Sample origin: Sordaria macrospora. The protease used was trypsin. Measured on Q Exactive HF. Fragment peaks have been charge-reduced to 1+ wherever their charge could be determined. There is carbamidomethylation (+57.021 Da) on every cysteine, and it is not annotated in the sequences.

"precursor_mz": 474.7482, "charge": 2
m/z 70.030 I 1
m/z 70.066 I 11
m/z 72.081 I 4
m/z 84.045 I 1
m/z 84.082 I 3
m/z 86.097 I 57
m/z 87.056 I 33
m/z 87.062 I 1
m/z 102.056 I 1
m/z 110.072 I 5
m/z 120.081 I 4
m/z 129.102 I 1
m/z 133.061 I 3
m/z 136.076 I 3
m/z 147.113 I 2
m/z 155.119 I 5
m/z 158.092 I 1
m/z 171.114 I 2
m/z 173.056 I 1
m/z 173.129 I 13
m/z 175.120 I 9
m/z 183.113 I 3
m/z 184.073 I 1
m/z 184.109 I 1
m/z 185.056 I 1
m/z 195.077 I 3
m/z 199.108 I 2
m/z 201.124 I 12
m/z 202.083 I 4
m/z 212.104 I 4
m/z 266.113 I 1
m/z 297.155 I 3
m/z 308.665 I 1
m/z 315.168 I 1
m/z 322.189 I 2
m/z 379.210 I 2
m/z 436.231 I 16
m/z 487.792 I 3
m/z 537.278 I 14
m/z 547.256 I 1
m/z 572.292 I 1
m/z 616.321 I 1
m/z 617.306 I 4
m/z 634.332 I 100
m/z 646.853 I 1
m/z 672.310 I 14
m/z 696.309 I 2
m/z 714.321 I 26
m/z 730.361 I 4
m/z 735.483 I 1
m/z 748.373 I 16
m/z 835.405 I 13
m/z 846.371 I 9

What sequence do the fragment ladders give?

Converting the precursor at m/z 474.7482 (2+) to neutral mass gives 947.482 Da.

The y series goes from the C-terminus, and its starting value is water plus a proton (19.018):
y1 175.120: +156.102 = R
y2 322.189: +147.069 = F
y3 379.210: +57.021 = G
y4 436.231: +57.021 = G
y5 537.278: +101.047 = T
y6 634.332: +97.054 = P
y7 748.373: +114.041 = N
y8 835.405: +87.032 = S
What is left from the last y ion to MH+: 113.08 = L/I

From a start of one proton (1.007), the b ions read from the N-terminal end:
b2 201.124: +200.117 = a gap that fits L/I + S, or T + V (order open)
b3 315.168: +114.044 = N

The matched peptide reads LSNPTGGFR and has a calculated mass of 947.482 Da. Note that the steps do not separate L from I.

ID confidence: 99%
Annotated peaks: 70.07: immonium P; 86.10: immonium L/I; 87.06: immonium N; 120.08: immonium F; 158.09: y1-NH3; 171.11: int PT-CO; 173.13: a2; 175.12: y1; 183.11: b2-H2O; 184.07: int SN-H2O; 184.11: int NP-CO; 199.11: int PT; 201.12: b2; 202.08: int SN; 212.10: int NP; 297.16: b3-H2O; 308.67: y6-H2O^2+; 315.17: b3; 322.19: y2; 379.21: y3; 436.23: y4; 537.28: y5; 616.32: y6-H2O; 617.31: y6-NH3; 634.33: y6; 730.36: y7-H2O; 748.37: y7; 835.41: y8